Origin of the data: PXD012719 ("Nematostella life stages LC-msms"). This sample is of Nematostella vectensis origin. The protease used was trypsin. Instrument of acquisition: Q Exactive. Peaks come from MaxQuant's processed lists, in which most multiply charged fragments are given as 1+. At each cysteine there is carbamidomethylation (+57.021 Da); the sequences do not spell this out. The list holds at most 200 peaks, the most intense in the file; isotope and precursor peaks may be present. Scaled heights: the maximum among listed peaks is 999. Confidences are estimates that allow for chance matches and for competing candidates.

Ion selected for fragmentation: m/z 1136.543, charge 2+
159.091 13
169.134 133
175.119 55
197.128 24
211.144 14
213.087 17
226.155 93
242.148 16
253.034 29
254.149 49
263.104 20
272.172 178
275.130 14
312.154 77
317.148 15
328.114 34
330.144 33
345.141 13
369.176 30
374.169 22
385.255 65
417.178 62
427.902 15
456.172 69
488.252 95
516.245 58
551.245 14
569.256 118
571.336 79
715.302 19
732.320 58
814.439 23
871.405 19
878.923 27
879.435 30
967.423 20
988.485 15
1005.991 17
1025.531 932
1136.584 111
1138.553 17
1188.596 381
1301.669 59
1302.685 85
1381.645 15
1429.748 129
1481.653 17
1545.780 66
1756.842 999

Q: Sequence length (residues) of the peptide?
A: The peptide has 19 residues.

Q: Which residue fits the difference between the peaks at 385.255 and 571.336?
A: The observed gap, 186.081, agrees with the residue mass of tryptophan (W), 186.079.

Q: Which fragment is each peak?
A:
y(1)	175.119
y(2)	272.172
y(3)	385.255
y(4)	571.336
y(6)	814.439
y(8)	1025.531
y(9)	1188.596
y(10)	1301.669
y(11)	1429.748
y(14)	1756.842
y(14)^2	878.923
b(2)	263.104
b(4)	417.178
b(5)	516.245
a(5)	488.252
PV-CO internal	169.134
PV internal	197.128
LP internal	211.144
PD internal	213.087
QL internal	242.148
GPV internal	254.149
VPD internal	312.154
PDD internal	328.114
PDDQ internal	456.172
PDDQL internal	569.256
PDDQLY internal	732.320
imm W	159.091

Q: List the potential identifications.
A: DFGPVPDDQLYPNGWWLPR (0.99)

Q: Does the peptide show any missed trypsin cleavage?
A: Zero.

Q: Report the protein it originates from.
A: glutamate carboxypeptidase II (NEMVEDRAFT_v1g164727, A7S002), residues 174 to 192.

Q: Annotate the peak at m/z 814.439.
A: Peak m/z 814.439 -> y(6): the last 6 residues (GWWLPR), charge 1+.

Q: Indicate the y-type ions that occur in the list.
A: y1, y2, y3, y4, y6, y8, y9, y10, y11 and y14.